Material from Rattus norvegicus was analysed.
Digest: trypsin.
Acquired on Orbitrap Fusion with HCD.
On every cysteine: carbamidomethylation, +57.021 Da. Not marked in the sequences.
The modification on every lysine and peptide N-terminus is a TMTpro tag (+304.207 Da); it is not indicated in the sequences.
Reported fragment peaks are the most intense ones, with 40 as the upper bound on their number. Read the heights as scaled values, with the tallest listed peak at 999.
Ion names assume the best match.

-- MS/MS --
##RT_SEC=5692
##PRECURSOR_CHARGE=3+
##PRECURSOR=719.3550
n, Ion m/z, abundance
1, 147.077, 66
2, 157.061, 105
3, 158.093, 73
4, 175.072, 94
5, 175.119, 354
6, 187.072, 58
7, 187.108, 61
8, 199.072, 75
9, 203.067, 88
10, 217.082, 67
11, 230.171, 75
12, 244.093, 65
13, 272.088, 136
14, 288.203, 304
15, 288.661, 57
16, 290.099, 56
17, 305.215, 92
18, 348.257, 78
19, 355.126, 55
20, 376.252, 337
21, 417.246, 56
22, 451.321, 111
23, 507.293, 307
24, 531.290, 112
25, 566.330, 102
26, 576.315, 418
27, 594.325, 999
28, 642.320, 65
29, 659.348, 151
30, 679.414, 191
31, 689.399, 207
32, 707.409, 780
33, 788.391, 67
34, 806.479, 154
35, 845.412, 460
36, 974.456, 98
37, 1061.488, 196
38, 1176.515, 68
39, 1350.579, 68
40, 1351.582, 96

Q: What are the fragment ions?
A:
147.077	internal SS-CO
157.061	internal SS-H2O
158.093	y1-NH3
175.072	internal SS
175.119	y1
187.072	internal EG
187.108	internal VS
199.072	internal SE-H2O
203.067	internal SD
217.082	internal SE
244.093	internal NE
272.088	internal SSD-H2O
288.203	y2
290.099	internal SSD
305.215	whole tag
348.257	a1
376.252	b1
417.246	y3
507.293	b2
531.290	y4
566.330	a3
576.315	b3-H2O
594.325	b3
642.320	y5-NH3
659.348	y5
679.414	a4
689.399	b4-H2O
707.409	b4
788.391	y6
806.479	b5
845.412	y7
974.456	y8
1061.488	y9
1176.515	y10
1350.579	y12
1351.582	y12 13C

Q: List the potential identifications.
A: AMSLVSSDSEGEQNELR, probability 99%

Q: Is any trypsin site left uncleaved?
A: There are none.